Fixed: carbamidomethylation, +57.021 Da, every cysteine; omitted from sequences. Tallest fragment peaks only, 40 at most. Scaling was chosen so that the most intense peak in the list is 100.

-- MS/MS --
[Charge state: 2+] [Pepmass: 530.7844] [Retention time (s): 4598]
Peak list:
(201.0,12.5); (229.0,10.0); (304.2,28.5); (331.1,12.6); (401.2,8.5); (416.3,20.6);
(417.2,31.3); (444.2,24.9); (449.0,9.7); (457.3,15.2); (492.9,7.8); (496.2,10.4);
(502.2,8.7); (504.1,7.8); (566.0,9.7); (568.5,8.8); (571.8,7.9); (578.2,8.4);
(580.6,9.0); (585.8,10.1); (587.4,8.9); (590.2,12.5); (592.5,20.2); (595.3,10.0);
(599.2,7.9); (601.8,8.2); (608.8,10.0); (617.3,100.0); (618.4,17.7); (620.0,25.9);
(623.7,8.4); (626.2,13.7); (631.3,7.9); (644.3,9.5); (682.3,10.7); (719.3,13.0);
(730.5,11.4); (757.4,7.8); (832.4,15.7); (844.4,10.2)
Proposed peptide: DTNLSLIRE - very strong, 99%
PTMs: none
Elemental formula: C44H77N13O17
Explained intensity: 47%
From protein: Vacuolar transporter chaperone complex subunit 4 (vtc4, P78810)
Location: 375-383
Protein's organism: Schizosaccharomyces pombe
Neutral mass: 1059.554 Da
Order not fixed by the main ion series: D1-T2, S5-L6, R8-E9
Peak identities: y2 (304.2), y3 (417.2), y5 (617.3), y6 (730.5), y7 (844.4), b3 (331.1), b4 (444.2), b6 (644.3), b7 (757.4), y5-H2O (599.2), b6-H2O (626.2), y5 isotope (618.4)

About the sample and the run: Sampled organism(s): Schizosaccharomyces pombe OY26. The sample: strain: oy26; material: whole cell lysate; extract: in-gel digest with AspN. The proteins were cleaved with Asp-N. Spectra were recorded on LTQ Orbitrap Elite using CID fragmentation. Low-resolution MS/MS; allow 0.5 m/z on fragment masses.